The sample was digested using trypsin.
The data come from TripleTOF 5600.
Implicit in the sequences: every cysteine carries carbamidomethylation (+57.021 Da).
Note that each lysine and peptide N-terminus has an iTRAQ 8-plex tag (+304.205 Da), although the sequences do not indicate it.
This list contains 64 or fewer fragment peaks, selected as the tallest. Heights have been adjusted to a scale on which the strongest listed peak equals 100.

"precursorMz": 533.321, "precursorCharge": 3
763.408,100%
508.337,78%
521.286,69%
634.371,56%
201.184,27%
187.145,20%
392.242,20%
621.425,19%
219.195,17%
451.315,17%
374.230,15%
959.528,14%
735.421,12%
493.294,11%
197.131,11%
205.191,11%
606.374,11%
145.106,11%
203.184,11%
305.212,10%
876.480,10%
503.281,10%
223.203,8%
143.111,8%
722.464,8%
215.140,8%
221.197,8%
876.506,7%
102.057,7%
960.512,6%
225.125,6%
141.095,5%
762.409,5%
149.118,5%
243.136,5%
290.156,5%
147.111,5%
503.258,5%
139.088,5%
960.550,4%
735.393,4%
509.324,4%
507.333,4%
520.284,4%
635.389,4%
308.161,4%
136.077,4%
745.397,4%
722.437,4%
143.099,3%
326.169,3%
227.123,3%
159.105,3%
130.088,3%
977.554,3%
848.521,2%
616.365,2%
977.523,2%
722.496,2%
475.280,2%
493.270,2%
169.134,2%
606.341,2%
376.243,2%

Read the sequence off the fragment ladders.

Precursor neutral mass is 1596.941 Da (m/z 533.321, charge state 3+).

y series | from C-terminus | start H2O + H+ (19.018):
y1 451.315: +432.297 = K(+304.21)
y2 508.337: +57.022 = G
y3 621.425: +113.088 = L/I
y4 722.464: +101.039 = T
Interval from the last y ion to the full peptide (MH+): 875.48 = an unassigned stretch

In the b series, reading runs from the N-terminus and begins at a proton (1.007):
b1 392.242: +391.235 = S with the terminal +304.21
b2 521.286: +129.044 = E
b3 634.371: +113.085 = L/I
b4 763.408: +129.037 = E
b5 876.506: +113.098 = L/I
b6 977.554: +101.048 = T
Taking water and the last b ion from MH+ leaves 602.38 = an unassigned stretch

Peptide matched to the spectrum: SELELTLGK, computed mass 1596.955 Da. The mass differences alone cannot distinguish L from I.

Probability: 99%
Peak annotations:
b4	763.408
y2	508.337
b2	521.286
b3	634.371
LT-CO internal	187.145
b1	392.242
y3	621.425
y1	451.315
b6-H2O	959.528
a2	493.294
a3	606.374
tag ion	305.212
b2-H2O	503.281
y4	722.464
LT internal	215.140
b5	876.506
b4-H2O	745.397
b6	977.554
b3-H2O	616.365